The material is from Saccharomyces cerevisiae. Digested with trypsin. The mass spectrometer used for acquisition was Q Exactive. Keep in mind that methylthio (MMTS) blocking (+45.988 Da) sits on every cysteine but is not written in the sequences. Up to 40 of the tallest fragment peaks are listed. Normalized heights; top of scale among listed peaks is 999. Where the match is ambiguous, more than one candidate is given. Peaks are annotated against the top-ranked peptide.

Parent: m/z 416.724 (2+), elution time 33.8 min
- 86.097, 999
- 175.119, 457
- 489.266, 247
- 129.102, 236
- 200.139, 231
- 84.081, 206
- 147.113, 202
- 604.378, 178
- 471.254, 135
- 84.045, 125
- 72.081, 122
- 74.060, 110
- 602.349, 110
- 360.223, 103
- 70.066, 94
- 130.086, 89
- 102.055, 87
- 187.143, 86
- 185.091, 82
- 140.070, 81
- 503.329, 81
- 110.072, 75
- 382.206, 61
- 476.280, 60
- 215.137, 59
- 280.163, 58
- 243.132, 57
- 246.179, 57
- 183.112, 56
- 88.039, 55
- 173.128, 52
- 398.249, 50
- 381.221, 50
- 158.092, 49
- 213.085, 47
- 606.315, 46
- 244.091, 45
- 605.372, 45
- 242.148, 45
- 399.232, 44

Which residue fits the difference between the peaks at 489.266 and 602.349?
That is a gap of 113.083, so it matches leucine or isoleucine (L/I) (residue mass 113.084).

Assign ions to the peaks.
86.097 imm(L/I), 489.266 y4, 129.102 y1-H2O, 84.081 imm(K-NH3), 147.113 y1, 471.254 y4-H2O, 84.045 imm(E-H2O), 72.081 imm(V), 74.060 imm(T), 602.349 y5, 360.223 y3, 130.086 y1-NH3, 102.055 a1, 187.143 int. TI-CO, 215.137 int. TI, 243.132 int. IE, 246.179 y2, 213.085 b2-H2O, 244.091 int. EN

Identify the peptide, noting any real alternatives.
ETIENVK [secure]

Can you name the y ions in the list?
y1, y2, y3, y4 and y5.